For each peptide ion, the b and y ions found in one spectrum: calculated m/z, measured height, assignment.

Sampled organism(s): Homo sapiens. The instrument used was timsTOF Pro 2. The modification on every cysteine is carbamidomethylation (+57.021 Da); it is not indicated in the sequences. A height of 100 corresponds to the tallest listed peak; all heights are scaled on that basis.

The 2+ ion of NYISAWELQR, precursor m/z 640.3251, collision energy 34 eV
278.114	24	b2
303.178	25	y2
391.198	28	b3
416.262	4	y3
478.230	23	b4
545.304	18	y4
731.383	30	y5
735.346	11	b6
802.421	16	y6
864.389	18	b7
889.453	100	y7
1002.537	22	y8
1165.600	7	y9

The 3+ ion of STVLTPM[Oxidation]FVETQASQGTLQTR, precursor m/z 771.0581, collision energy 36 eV
276.167	87	y2
288.155	97	b3
401.239	56	b4
404.225	56	y3
445.738	28	y8++
481.257	49	y9++
502.287	19	b5
545.286	78	y10++
599.340	100	b6
618.357	47	y5
675.378	76	y6
746.375	55	b7
803.437	28	y7
890.469	72	y8
893.444	12	b8
905.444	31	y16++
955.967	73	y17++
961.506	43	y9
992.512	33	b9
1089.565	33	y10
1121.555	50	b10

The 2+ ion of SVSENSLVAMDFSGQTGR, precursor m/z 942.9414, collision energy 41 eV
605.300	100	y6
752.369	50	y7
867.396	51	y8
998.436	52	y9
1069.473	64	y10
1168.542	41	y11

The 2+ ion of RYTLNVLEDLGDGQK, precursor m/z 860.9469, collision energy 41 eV
332.193	92	y3
504.241	6	y5
617.325	100	y6
732.352	46	y7
860.499	68	b7
989.541	30	b8
1104.568	46	b9
1389.701	75	b12

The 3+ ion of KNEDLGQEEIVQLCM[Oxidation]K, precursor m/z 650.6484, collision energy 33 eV
243.145	62	b2
454.179	41	y3
487.215	100	b4
522.236	44	b9++
567.263	48	y4
600.299	34	b5
657.320	53	b6
695.321	57	y5
748.883	76	b13++
785.379	33	b7
794.390	28	y6
907.474	33	y7
914.421	27	b8
1036.517	34	y8
1043.464	53	b9
1156.548	25	b10

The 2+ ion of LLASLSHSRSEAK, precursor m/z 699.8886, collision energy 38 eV
298.213	56	b3
385.245	100	b4
498.329	76	b5
1014.533	68	y9
1101.565	59	y10
1172.602	77	y11
1285.686	64	y12

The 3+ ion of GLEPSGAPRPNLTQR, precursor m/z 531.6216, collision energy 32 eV
300.155	9	b3
404.225	16	y3
484.240	21	b5
491.283	20	y8++
517.309	15	y4
526.802	20	y9++
555.312	17	y10++
598.828	55	y11++
631.352	19	y5
647.355	100	y12++
711.876	31	y13++
728.405	8	y6

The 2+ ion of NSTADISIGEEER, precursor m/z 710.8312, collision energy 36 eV
489.194	77	b5
619.268	100	y5
802.394	62	b8
819.384	50	y7
932.468	60	y8
1047.495	41	y9
1118.532	44	y10
1219.580	18	y11

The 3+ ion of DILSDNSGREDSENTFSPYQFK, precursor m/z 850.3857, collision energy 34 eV
229.118	71	b2
658.304	89	b6
682.356	76	y5
709.805	70	b13++
766.827	66	b14++
769.388	55	y6
817.350	77	b15++
916.456	46	y7
946.427	100	y16++
958.459	80	b9
1003.448	52	y17++
1017.504	7	y8

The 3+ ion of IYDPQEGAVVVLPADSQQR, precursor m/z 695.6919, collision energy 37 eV
392.182	13	b3
401.196	36	y7++
431.236	49	y3
457.738	54	y8++
518.268	81	y4
617.293	21	b5
633.295	32	y5
704.332	26	y6
746.336	21	b6
801.385	100	y7
803.357	15	b7
874.394	40	b8
914.469	40	y8
973.463	50	b9
1013.537	28	y9
1072.531	12	b10
1112.606	22	y10
1171.599	21	b11
1282.711	33	y12

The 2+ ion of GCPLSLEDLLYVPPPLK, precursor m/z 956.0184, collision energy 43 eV
357.250	55	y3
454.302	72	y4
551.355	100	y5
757.355	57	b7
985.466	49	b9
1039.655	51	y9
1261.613	42	b11
1283.725	36	y11

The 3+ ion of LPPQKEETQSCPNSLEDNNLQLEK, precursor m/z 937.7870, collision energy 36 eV
517.298	58	y4
630.382	59	y5
649.806	92	b11++
708.852	99	y12++
744.425	52	y6
757.378	80	y13++
798.870	65	b14++
822.436	42	b7
837.394	81	y14++
858.468	64	y7
919.933	74	b16++
973.495	62	y8
995.463	99	y17++
1051.542	45	b9
1102.537	66	y9
1138.574	100	b10
1298.604	60	b11
1302.654	47	y11
1513.749	32	y13

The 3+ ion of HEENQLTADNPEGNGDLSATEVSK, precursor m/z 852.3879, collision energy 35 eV
333.213	50	y3
426.696	41	b7++
462.215	59	b8++
560.778	41	y11++
563.304	44	y5
576.749	50	b10++
589.288	50	y12++
634.341	35	y6
638.253	56	b5
689.797	51	b12++
702.336	100	y14++
718.308	42	b13++
721.373	62	y7
751.337	43	b6
759.358	46	y15++
803.840	36	b15++
834.457	80	y8
852.385	51	b7
852.390	91	y17++
861.354	39	b16++
902.913	48	y18++
917.896	41	b17++
923.422	47	b8
949.484	30	y9
959.455	37	y19++
1006.505	39	y10
1038.449	31	b9
1111.975	43	b21++
1120.548	29	y11
1152.492	24	b10
1177.570	20	y12
1249.544	26	b11
1306.612	24	y13
1403.665	46	y14

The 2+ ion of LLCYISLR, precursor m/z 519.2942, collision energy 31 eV
375.235	47	y3
387.206	26	b3
488.319	61	y4
550.269	15	b4
651.382	100	y5
811.413	65	y6
924.497	40	y7